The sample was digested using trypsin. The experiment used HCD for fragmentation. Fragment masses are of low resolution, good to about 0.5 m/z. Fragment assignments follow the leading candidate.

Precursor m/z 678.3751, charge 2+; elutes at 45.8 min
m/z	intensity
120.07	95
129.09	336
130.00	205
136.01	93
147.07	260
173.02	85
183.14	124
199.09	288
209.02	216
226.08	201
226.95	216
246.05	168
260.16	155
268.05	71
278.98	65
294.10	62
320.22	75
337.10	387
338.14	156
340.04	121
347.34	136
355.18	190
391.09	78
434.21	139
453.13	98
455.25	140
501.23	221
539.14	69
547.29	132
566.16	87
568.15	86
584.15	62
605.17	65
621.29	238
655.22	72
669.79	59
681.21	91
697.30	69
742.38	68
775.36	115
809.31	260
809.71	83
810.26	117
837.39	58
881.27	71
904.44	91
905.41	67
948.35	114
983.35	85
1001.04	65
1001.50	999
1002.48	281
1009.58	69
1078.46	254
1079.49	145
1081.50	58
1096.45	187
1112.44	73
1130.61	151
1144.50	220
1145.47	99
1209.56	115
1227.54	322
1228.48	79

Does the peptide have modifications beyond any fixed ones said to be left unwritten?
None to report.

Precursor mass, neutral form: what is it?
By the relation M = (m/z − 1.00728) × 2, M is 1354.736 Da.

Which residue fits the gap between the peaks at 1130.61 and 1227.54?
The gap is 96.93, which matches proline (P), residue mass 97.05.

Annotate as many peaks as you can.
y1-H2O at 129.09, y1 at 147.07, b2-NH3 at 209.02, b2 at 226.08, y2 at 260.16, b3-H2O at 337.10, b3 at 355.18, y4 or b4-H2O at 434.21, y9^2 at 501.23, y5 at 547.29, y7 at 775.36, b7 at 809.31, y8 or b8-H2O at 904.44, y9 at 1001.50, y9 13C at 1002.48, b9 at 1009.58, b10-H2O at 1078.46, b10 at 1096.45, y10-H2O at 1112.44, y10 at 1130.61, b11 at 1209.56, y11 at 1227.54, y11 13C at 1228.48

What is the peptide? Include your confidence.
#1 KPEPELDLSSIK	99%

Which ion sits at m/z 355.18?
You are looking at b3 at m/z 355.18, which corresponds to the first 3 residues (KPE), charge 1+.